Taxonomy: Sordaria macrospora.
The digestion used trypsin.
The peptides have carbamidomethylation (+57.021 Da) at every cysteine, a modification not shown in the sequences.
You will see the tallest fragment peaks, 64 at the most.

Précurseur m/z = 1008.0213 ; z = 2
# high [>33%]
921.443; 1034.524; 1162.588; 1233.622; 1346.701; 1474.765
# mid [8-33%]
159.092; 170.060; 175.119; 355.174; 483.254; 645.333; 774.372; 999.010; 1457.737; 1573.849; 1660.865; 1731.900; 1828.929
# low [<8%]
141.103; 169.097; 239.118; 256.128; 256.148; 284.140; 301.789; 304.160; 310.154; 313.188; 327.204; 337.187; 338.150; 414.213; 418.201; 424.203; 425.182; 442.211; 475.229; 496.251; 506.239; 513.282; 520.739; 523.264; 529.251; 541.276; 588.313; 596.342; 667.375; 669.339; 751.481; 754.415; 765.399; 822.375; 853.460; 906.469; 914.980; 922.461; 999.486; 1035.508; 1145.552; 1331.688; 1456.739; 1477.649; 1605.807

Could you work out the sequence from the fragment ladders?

Precursor m/z = 1008.0213, charge = 2+, neutral mass = 2014.028 Da.

y series, read from the C-terminus, beginning at water plus a proton (19.018):
y1 175.119: +156.101 = R
y2 304.160: +129.041 = E
y3 418.201: +114.041 = N
y5 588.313: +170.112 = a mass that would fit A + V, or G + L/I
y6 645.333: +57.020 = G
y7 774.372: +129.039 = E
y8 921.443: +147.071 = F
y9 1034.524: +113.081 = L/I
y10 1162.588: +128.064 = Q
y11 1233.622: +71.034 = A
y12 1346.701: +113.079 = L/I
y13 1474.765: +128.064 = Q
y14 1573.849: +99.084 = V
y15 1660.865: +87.016 = S
y16 1731.900: +71.035 = A
Remainder from the last y ion to MH+: 283.14 = a mass that would fit P + W

b ladder, starting at 1.007 for a proton, read from the N-terminus:
b2 284.140: +283.133 = a mass that would fit P + W
b3 355.174: +71.034 = A
b4 442.211: +87.037 = S
b5 541.276: +99.065 = V
b6 669.339: +128.063 = Q
b8 853.460: +184.121 = a mass that would fit A + L/I

Putting the steps together: [gap 283.133]ASVQLAQLFEG[gap 170.112]NER. This is not a full sequence. L stands for leucine or isoleucine, which have the same mass.

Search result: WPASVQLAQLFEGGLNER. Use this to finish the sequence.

WP accounts for the 283.133 gap (calc. 283.132).
GL accounts for the 170.112 gap (calc. 170.106).
Whole peptide: calculated 2014.027 Da, measured 2014.028.

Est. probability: 0.99
Identified fragments:
175.119: y1 +R
304.160: y2 +E
418.201: y3 +N
588.313: y5 +GL
645.333: y6 +G
774.372: y7 +E
921.443: y8 +F
1034.524: y9 +L
1162.588: y10 +Q
1233.622: y11 +A
1346.701: y12 +L
1474.765: y13 +Q
1573.849: y14 +V
1660.865: y15 +S
1731.900: y16 +A
1828.929: y17 +P
914.980: y17^2+
284.140: b2 +WP
355.174: b3 +A
442.211: b4 +S
541.276: b5 +V
669.339: b6 +Q
853.460: b8 +LA
513.282: y4-H2O
1145.552: y10-NH3
1456.739: y13-H2O
1457.737: y13-NH3
906.469: y17-NH3^2+
424.203: b4-H2O
523.264: b5-H2O
765.399: b7-NH3
256.148: a2
414.213: a4
999.010: precursor-H2O^2+
141.103: int. PA-CO
169.097: int. PA
256.128: int. PAS
313.188: int. QLA
483.254: int. PASVQ
596.342: int. PASVQL
159.092: imm(W)